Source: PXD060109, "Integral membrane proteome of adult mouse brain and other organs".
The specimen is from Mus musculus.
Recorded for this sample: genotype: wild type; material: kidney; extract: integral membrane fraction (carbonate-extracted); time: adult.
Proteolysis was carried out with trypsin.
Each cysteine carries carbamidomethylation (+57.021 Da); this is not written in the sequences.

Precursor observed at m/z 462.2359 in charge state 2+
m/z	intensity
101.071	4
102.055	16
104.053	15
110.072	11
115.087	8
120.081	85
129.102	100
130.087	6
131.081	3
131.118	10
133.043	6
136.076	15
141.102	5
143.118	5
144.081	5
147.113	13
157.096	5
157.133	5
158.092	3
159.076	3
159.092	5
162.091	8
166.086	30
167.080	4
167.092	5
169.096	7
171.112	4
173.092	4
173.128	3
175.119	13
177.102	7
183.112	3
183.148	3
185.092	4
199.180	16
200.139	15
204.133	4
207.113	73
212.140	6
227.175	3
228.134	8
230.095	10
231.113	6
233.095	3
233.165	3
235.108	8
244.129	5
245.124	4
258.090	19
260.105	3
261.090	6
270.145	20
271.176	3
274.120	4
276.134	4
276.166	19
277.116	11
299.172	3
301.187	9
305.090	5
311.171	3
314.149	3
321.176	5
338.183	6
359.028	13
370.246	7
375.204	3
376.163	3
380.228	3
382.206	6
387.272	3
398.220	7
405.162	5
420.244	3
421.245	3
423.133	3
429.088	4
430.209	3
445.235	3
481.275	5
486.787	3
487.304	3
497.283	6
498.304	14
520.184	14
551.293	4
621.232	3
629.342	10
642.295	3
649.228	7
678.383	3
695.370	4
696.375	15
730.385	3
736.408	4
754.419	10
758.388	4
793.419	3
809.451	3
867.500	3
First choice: KAAVQMEF
Est. probability: 80%
Other candidates: something unlisted, probability 20%
Measured neutral mass: 922.457 Da
Fragment assignments:
166.086  y1
200.139  b2
271.176  b3
370.246  b4
498.304  b5
629.342  b6
758.388  b7
277.116  y2-H2O
183.112  b2-NH3
481.275  b5-NH3
299.172  int(AVQ)
430.209  int(AVQM)
101.071  imm. Q
102.055  imm. E
104.053  imm. M
120.081  imm. F